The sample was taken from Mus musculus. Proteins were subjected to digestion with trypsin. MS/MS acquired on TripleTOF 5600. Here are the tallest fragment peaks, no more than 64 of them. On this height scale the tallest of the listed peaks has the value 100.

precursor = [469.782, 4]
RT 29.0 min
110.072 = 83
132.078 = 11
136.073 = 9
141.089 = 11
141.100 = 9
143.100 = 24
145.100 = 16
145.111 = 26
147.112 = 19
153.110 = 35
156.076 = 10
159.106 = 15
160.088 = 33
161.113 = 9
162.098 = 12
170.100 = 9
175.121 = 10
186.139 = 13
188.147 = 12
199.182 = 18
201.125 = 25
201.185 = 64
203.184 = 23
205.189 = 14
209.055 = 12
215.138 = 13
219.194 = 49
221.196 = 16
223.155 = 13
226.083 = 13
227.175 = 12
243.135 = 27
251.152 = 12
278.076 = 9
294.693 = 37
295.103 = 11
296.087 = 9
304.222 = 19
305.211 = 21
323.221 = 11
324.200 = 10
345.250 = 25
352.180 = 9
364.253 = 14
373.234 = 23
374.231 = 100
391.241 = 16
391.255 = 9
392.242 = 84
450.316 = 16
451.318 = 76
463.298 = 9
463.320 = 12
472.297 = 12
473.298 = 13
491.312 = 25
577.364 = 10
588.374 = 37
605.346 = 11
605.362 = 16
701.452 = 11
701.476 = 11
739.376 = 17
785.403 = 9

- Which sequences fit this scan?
  [+304.2054]-SVNQSLLELHK[+304.2054]
Posterior probability: 0.99

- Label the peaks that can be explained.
    392.242 b1
  110.072 H immonium
  451.318 y1
  294.693 y2^2
  588.374 y2
  491.312 b2
  305.211 intact tag
  605.362 b3
  364.253 a1
  473.298 b2-H2O
  463.320 a2
  472.297 y5^2
  701.452 y3
  577.364 a3
  463.298 y5-H2O^2

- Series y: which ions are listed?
  y1, y2, y3 and y5.